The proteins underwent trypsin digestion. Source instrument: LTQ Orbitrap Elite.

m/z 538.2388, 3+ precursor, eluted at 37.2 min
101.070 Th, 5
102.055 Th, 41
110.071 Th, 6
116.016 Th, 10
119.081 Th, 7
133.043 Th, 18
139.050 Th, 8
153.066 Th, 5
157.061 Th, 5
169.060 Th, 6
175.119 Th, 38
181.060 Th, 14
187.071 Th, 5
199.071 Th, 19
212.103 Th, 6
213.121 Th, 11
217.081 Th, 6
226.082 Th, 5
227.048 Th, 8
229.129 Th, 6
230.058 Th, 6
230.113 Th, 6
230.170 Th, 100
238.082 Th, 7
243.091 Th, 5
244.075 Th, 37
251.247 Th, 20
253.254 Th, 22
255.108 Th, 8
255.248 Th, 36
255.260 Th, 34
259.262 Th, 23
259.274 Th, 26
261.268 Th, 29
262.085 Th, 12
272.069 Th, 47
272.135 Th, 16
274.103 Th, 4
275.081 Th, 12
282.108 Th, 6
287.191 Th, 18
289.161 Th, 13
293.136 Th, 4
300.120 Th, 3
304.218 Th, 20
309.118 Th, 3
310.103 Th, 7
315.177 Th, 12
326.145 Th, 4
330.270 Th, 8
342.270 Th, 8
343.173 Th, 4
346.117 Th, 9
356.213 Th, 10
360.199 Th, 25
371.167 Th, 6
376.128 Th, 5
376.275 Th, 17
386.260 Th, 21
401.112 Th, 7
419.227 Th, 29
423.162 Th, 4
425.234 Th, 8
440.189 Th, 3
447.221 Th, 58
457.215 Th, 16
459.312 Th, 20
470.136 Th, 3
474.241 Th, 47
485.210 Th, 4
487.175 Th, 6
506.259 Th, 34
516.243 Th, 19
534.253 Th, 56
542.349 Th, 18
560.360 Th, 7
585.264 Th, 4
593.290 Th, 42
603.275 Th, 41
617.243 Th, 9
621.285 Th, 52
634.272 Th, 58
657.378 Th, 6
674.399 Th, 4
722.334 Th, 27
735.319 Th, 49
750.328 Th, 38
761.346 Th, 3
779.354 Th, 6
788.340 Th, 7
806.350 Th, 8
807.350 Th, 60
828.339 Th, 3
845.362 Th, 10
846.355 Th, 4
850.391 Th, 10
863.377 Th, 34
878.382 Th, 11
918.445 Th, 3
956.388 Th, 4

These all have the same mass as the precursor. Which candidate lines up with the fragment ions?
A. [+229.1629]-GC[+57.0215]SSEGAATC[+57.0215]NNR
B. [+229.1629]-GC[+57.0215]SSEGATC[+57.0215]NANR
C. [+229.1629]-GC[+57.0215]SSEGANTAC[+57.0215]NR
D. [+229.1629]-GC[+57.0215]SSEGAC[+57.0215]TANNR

Selected: B, [+229.1629]-GC[+57.0215]SSEGATC[+57.0215]NANR. Matched b and y fragment ions: 12 for A, 15 for B, 12 for C and 13 for D.

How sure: high
Fragment matches: 230.170 (cleaved tag), 807.350 (b(6)), 447.221 (b(2)), 634.272 (y(5)), 534.253 (b(3)), 621.285 (b(4)), 735.319 (y(6)), 474.241 (y(4)), 593.290 (a(4)), 102.055 (immonium E), 603.275 (b(4)-H2O), 175.119 (y(1)), 750.328 (b(5)), 244.075 (internal-TC[+57.0215]-H2O), 506.259 (a(3)), 863.377 (y(8)), 419.227 (a(2)), 722.334 (a(5)), 360.199 (y(3)), 516.243 (b(3)-H2O), 199.071 (internal-SE-H2O), 133.043 (immonium C(cam)), 287.191 (b(1)), 457.215 (y(4)-NH3), 272.135 (y(2)-NH3), 289.161 (y(2)), 262.085 (internal-TC[+57.0215]), 275.081 (internal-C[+57.0215]N), 878.382 (b(7)), 845.362 (y(8)-H2O), 850.391 (a(7)), 617.243 (y(5)-NH3), 346.117 (internal-C[+57.0215]NA), 806.350 (y(7)), 788.340 (y(7)-H2O), 217.081 (internal-SE), 169.060 (internal-EG-H2O), 230.113 (internal-GAT), 212.103 (internal-GAT-H2O), 779.354 (a(6)), 187.071 (internal-EG), 376.128 (internal-TC[+57.0215]N), 846.355 (y(8)-NH3), 343.173 (y(3)-NH3), 274.103 (internal-SEG)